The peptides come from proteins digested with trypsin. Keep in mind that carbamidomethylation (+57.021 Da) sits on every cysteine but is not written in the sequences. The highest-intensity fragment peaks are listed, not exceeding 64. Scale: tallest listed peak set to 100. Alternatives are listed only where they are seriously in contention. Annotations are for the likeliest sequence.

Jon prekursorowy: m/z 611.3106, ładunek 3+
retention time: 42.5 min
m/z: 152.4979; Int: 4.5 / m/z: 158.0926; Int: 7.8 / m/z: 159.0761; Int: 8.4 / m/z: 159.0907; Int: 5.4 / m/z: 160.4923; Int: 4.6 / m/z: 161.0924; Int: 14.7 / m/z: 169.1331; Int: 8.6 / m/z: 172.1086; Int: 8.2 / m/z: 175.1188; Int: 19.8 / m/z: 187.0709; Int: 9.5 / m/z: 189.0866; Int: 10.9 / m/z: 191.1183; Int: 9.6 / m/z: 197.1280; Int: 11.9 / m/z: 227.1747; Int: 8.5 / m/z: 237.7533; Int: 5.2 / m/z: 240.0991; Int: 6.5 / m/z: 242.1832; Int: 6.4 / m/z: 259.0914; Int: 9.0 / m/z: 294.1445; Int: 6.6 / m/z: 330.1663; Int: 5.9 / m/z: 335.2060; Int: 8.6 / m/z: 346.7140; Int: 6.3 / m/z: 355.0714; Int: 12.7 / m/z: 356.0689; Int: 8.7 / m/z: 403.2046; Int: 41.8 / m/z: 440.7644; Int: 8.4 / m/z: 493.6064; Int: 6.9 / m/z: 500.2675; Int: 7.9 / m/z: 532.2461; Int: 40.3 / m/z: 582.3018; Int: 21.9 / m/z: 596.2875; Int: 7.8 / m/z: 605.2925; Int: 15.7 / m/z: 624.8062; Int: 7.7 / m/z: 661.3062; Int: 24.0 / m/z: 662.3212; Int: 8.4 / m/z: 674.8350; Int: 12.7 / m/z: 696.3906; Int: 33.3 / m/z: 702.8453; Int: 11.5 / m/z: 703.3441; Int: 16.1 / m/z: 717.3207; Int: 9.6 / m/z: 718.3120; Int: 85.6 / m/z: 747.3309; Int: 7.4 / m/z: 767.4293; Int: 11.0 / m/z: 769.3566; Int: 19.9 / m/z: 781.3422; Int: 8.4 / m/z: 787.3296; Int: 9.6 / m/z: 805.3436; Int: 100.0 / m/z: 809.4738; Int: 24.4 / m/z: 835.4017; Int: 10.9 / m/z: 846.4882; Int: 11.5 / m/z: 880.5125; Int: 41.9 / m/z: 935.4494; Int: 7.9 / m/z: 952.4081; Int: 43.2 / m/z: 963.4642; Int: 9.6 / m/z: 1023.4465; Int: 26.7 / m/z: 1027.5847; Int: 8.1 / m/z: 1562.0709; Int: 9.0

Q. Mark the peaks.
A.
| m/z | ion |
|---|---|
| 175.1188 | y1 +R |
| 403.2046 | y4 +GNG |
| 532.2461 | y5 +E |
| 718.3120 | y7 +GE |
| 805.3436 | y8 +S |
| 952.4081 | y9 +F |
| 1023.4465 | y10 +A |
| 242.1832 | b2 +LK |
| 500.2675 | b4 +EE |
| 696.3906 | b6 +PV |
| 809.4738 | b7 +I |
| 880.5125 | b8 +A |
| 440.7644 | b8²⁺ |
| 1027.5847 | b9 +F |
| 158.0926 | y1-NH3 |
| 787.3296 | y8-H2O |
| 159.0761 | internal GE-CO |
| 169.1331 | internal PV-CO |
| 187.0709 | internal GE |
| 197.1280 | internal PV |
| 259.0914 | internal EE |

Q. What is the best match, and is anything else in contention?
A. LKEEPVIAFSGEEGNGR, very strong